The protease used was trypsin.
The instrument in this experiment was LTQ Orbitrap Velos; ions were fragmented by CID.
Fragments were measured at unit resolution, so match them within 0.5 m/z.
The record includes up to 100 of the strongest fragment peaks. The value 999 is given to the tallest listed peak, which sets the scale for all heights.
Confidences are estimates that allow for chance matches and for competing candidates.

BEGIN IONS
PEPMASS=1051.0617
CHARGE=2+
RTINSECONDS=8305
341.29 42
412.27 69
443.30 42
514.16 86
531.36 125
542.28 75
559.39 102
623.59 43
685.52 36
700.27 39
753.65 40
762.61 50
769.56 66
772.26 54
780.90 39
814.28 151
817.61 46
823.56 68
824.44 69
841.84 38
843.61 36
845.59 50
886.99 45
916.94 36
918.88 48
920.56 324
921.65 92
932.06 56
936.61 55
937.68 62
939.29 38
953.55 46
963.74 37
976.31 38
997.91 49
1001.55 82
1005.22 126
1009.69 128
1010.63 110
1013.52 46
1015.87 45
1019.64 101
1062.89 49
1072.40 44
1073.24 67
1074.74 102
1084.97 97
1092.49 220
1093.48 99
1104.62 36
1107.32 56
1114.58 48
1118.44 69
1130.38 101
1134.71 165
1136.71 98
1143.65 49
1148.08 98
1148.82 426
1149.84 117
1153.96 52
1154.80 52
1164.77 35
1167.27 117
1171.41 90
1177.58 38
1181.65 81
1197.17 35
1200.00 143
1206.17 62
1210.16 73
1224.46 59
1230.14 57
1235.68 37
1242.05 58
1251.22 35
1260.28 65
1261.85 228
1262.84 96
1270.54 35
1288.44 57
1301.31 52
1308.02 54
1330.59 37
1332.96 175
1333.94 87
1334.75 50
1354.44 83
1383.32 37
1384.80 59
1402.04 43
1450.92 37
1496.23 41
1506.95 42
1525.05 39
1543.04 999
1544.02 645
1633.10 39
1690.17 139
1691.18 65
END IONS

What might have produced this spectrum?
  PENAFPLALLDGTELTMLR | 0.90

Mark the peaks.
b3: 341.29
b4: 412.27
a5: 531.36
b5-NH3: 542.28
b5: 559.39
y6: 762.61
b7: 769.56
b8-NH3: 823.56
y8: 920.56
y8 M+1: 921.65
b9-NH3: 936.61
b9: 953.55
y10: 1148.82
y10 M+1: 1149.84
b11-NH3: 1164.77
b11: 1181.65
y11: 1261.85
y11 M+1: 1262.84
y12: 1332.96
y12 M+1: 1333.94
b14-H2O: 1450.92
y14-H2O: 1525.05
y14: 1543.04
y14 M+1: 1544.02
y15: 1690.17
y15 M+1: 1691.18

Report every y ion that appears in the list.
y6, y8, y10, y11, y12, y14 and y15.

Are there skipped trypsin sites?
No, none.

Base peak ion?
The annotation at m/z 1543.04 is y14, which stands for the last 14 residues (PLALLDGTELTMLR), charge 1+.